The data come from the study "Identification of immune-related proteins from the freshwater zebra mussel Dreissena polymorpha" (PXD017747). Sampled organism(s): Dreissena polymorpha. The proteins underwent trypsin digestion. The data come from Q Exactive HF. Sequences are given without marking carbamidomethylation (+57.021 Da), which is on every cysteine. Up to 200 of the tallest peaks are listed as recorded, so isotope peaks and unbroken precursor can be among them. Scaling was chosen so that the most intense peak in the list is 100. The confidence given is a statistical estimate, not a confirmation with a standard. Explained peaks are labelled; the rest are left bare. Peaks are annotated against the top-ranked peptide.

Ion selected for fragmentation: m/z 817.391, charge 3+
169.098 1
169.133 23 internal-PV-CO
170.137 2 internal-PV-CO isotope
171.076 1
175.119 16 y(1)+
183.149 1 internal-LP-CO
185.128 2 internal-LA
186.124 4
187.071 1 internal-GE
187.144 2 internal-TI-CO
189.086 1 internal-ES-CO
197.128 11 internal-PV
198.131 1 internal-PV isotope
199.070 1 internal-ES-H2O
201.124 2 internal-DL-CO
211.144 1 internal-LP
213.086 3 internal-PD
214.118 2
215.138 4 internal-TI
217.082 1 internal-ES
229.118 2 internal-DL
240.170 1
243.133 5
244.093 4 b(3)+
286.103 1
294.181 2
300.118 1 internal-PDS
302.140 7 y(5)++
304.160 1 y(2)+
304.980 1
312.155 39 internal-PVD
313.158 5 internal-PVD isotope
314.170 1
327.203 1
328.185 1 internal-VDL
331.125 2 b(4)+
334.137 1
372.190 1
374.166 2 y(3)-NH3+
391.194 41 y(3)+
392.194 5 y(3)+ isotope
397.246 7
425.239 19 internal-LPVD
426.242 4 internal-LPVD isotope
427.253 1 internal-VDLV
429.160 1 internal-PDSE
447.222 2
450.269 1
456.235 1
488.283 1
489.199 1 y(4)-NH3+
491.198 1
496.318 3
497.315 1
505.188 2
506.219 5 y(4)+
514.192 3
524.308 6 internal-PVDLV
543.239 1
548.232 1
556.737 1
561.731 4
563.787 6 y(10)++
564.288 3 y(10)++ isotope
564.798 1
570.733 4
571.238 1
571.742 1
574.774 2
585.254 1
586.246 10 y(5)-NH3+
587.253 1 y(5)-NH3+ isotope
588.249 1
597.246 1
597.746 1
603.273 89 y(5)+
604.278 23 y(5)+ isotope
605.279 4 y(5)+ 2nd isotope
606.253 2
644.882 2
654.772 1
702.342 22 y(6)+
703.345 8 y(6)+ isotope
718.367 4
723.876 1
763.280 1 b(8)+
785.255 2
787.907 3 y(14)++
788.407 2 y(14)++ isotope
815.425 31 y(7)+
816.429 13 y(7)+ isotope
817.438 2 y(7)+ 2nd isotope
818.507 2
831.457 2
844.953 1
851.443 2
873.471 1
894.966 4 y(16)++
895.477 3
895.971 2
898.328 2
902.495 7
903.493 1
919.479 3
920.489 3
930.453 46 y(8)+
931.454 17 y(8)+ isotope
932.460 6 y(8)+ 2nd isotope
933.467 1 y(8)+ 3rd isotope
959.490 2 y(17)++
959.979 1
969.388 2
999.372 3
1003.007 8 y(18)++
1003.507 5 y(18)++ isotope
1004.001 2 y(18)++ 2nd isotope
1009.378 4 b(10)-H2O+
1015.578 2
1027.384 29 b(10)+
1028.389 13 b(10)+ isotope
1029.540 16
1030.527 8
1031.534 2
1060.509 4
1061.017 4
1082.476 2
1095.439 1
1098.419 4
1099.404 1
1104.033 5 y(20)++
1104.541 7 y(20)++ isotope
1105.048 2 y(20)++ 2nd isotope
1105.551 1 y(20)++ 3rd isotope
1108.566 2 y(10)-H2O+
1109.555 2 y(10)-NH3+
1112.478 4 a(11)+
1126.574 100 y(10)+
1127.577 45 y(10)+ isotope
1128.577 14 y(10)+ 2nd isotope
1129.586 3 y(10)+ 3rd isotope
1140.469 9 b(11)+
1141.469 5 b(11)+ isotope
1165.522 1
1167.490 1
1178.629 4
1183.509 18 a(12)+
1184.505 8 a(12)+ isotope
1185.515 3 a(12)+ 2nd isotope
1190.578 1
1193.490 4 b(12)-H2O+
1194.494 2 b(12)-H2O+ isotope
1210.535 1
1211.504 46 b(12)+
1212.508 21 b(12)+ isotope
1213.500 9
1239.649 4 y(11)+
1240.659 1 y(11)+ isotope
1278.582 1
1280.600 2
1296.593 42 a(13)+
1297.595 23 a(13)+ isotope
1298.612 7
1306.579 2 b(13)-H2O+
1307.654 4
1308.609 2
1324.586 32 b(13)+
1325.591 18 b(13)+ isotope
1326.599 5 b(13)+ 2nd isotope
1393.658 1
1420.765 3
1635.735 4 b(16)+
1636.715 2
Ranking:
#1 GGESDSETIELALPVDLVPDSER with a sodium ion in place of a proton (+21.982 Da); the site is not settled - 0.90
Protein match: Alpha-2-macroglobulin (DPMN_107739, A0A9D4K7I7)